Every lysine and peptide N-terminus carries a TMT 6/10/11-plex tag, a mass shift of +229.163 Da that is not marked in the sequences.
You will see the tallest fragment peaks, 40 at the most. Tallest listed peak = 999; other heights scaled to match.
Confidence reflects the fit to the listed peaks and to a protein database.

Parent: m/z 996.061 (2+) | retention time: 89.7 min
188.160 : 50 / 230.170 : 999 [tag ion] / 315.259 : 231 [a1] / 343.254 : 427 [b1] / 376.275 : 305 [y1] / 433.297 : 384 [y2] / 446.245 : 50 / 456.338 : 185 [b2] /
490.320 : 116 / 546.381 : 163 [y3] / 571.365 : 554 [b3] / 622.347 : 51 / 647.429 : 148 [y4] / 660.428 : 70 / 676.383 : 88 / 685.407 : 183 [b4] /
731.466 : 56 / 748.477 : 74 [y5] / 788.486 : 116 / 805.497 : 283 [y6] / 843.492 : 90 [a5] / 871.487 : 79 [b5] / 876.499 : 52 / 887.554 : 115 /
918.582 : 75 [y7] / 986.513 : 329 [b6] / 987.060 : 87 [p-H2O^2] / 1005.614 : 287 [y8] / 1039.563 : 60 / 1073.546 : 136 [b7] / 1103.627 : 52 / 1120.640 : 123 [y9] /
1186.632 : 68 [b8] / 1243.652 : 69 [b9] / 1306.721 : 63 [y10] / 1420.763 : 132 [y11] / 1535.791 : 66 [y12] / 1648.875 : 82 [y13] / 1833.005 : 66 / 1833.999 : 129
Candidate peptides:
* LLDNWDSLGTTLGK, confident, 99%
Formula: C84[13C]8H149N19[15N]2O27
Bonds covered: 13 of 13
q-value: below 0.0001
Taxon: Equus caballus
Precursor neutral mass: 1990.107 Da
Probable second peptide in the scan: IFVAAGVTDTGLTSSAEVYSIADNK [z=3] - 490.32 b2; 660.43 b4; 676.38 y4; 731.47 b5; 788.49 b6; 876.50 y6; 887.55 b7; 1039.56 y7; 1103.63 b9

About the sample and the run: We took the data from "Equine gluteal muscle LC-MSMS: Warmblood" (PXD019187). Sampled organism(s): Equus caballus. Experimental condition: strain: Warmblood; material: gluteus medius muscle; mixed groups: myofibrillar myopathy and control horses in one TMT10 set; extract: RIPA buffer protein extract, tryptic peptides. Protease for the digest: trypsin. Note that the instrument was Q Exactive HF.